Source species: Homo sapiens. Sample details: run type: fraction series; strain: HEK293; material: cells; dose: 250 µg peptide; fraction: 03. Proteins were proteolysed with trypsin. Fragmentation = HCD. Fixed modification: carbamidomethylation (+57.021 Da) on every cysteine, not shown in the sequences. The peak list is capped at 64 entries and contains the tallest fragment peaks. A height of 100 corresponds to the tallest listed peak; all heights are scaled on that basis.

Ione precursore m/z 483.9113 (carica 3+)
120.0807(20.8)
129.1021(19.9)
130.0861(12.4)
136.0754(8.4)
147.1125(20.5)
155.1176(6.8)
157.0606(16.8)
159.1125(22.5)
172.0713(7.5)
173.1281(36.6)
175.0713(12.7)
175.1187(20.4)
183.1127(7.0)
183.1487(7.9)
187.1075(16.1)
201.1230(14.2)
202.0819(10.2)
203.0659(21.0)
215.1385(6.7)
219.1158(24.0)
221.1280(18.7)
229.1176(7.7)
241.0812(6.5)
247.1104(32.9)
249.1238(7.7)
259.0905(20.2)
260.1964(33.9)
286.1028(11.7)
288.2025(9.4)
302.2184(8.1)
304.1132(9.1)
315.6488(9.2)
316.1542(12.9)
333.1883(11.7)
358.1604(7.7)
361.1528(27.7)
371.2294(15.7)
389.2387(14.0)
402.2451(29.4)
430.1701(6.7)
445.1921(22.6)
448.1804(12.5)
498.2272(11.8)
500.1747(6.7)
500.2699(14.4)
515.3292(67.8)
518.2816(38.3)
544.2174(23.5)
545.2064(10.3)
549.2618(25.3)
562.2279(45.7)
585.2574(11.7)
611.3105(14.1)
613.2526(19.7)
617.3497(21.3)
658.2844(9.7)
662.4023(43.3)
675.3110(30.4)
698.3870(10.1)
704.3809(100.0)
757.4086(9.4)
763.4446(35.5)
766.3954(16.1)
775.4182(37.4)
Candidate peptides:
  M[Oxidation]VNSNLASVEELK | 0.99
PTMs: oxidation on M1
Formula: C60H104N16O23S
Precursor mass error: -4.1 ppm
Backbone bonds with an ion: 11 of 12
Protein: Pyruvate dehydrogenase E1 component subunit alpha, somatic form, mitochondrial (PDHA1, P08559)
Protein positions: 324-336
Organism: Homo sapiens
Peak labels: y6 at 704.3809, b5 at 562.2279, y4 at 518.2816, y7 at 775.4182, y2 at 260.1964, b2 at 247.1104, b6 at 675.3110, b3 at 361.1528, a2 at 219.1158, b5-H2O at 544.2174, internal SVEE at 445.1921, internal SV-CO at 159.1125, y5 at 617.3497, y1 at 147.1125, internal EE at 259.0905, y1-H2O at 129.1021, internal SV at 187.1075, y3-H2O at 371.2294, y4-H2O at 500.2699, internal VE-CO at 201.1230, b6-CH4SO at 611.3105, y3 at 389.2387, b4 at 448.1804, y1-NH3 at 130.0861, b5-CH4SO at 498.2272, b5-NH3 at 545.2064, internal NS at 202.0819, b6-NH3 at 658.2844, y7-H2O at 757.4086, internal VEE at 358.1604, internal VE at 229.1176, b2-CH4SO at 183.1127, b4-H2O at 430.1701, internal EE-H2O at 241.0812